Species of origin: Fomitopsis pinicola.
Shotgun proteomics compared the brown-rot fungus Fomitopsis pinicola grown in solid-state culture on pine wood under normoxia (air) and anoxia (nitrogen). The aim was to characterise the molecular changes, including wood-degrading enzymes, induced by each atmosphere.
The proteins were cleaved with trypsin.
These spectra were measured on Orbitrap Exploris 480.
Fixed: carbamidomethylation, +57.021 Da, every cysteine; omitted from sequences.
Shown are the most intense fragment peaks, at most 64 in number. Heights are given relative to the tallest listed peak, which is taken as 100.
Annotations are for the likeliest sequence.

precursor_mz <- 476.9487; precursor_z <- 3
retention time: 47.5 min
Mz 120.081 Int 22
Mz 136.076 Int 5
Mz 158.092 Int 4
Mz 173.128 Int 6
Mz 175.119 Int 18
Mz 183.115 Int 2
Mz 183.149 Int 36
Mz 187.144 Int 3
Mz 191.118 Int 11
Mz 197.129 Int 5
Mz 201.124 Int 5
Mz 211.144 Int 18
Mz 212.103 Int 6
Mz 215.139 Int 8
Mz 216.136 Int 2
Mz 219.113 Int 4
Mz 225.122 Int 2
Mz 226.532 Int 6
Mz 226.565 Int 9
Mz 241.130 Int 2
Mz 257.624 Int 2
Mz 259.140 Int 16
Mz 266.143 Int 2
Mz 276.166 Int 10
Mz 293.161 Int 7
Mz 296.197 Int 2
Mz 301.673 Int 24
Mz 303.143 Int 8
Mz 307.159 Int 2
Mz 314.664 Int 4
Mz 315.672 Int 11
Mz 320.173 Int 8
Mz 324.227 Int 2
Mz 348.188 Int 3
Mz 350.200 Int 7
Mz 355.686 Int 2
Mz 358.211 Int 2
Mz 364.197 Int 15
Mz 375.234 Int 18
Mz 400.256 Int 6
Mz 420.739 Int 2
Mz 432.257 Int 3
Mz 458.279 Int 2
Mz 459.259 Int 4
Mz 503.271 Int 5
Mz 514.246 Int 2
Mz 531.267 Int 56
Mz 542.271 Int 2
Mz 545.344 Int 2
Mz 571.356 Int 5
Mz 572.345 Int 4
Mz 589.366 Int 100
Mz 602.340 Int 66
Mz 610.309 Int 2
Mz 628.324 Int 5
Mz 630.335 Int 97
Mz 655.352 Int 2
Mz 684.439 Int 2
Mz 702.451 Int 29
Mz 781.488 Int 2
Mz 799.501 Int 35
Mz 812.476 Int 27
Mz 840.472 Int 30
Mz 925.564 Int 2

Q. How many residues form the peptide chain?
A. Its length is 12 residues.

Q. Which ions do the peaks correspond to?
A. 136.076 = immonium Y, 158.092 = y(1)-NH3, 173.128 = internal-TV-CO, 175.119 = y(1), 183.115 = internal-TV-H2O, 183.149 = internal-PI-CO, 187.144 = internal-IT-CO, 197.129 = internal-VP, 201.124 = internal-TV, 211.144 = internal-PI, 212.103 = internal-PN, 215.139 = internal-IT, 257.624 = b(4)-NH3++, 259.140 = y(2)-NH3, 276.166 = y(2), 303.143 = b(2)-NH3, 307.159 = b(5)-NH3++, 315.672 = b(5)++, 320.173 = b(2), 324.227 = internal-PII, 355.686 = b(6)-NH3++, 358.211 = y(3)-NH3, 364.197 = b(6)++, 375.234 = y(3), 400.256 = y(7)++, 420.739 = b(7)++, 459.259 = y(4)-NH3, 503.271 = a(4), 531.267 = b(4), 571.356 = y(5)-H2O, 572.345 = y(5)-NH3, 589.366 = y(5), 602.340 = a(5), 630.335 = b(5), 684.439 = y(6)-H2O, 702.451 = y(6), 781.488 = y(7)-H2O, 799.501 = y(7), 812.476 = a(7), 840.472 = b(7)

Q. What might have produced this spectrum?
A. YRPNVPIITVTR, 99%

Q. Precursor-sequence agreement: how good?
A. Using the theoretical m/z of 476.9489, one obtains an error of -0.4 ppm.

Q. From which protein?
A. Pyruvate kinase (DAEQUDRAFT_720347, A0A165UMB0, Daedalea quercina), residues 427 to 438 (shared; other genes: 1).

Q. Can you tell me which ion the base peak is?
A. The annotation at m/z 589.366 is y(5), which stands for the last 5 residues (ITVTR), charge 1+.